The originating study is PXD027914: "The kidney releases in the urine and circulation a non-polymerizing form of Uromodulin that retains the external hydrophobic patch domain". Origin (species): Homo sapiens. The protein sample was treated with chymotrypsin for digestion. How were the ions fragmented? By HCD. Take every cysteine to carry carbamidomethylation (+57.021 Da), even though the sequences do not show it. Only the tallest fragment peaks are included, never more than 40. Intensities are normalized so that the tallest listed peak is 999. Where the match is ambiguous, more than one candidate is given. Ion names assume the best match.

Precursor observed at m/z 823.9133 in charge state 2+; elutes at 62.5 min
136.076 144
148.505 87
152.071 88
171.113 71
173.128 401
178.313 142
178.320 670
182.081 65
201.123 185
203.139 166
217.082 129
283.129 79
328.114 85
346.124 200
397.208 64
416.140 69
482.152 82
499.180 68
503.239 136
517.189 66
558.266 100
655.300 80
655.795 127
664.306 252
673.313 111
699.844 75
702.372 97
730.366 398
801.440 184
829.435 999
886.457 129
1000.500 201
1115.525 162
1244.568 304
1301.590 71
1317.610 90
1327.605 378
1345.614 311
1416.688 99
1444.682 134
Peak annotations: 203.139 y2 +AL, 503.239 b4, 730.366 b7 +GGL, 829.435 b8 +V, 886.457 b9 +G, 1000.500 b10 +N, 1115.525 b11 +D, 558.266 b11^2, 1244.568 b12 +E, 1345.614 b13 +T, 673.313 b13^2, 1444.682 b14 +V, 1327.605 b13-H2O, 664.306 b13-H2O^2, 702.372 a7, 801.440 a8, 1416.688 a14, 171.113 GL internal, 173.128 TV-CO internal, 201.123 TV internal, 328.114 DET-H2O internal, 346.124 DET internal, 416.140 GNDE internal
Peptide: RSMQGGLVGNDETVAL
Confidence: very strong
Other candidates: none in contention
Modified residues: none | Elemental formula: C67H115N21O25S | Monoisotopic mass: 1645.8094 Da | Precursor error: +1.6 ppm | Explained intensity: 71% | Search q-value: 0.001 | Precursor neutral mass: 1645.812 Da | Cleavage: one end was not made by the enzyme | Residues the ladder does not order: R1-Q4, G5-L7, A15-L16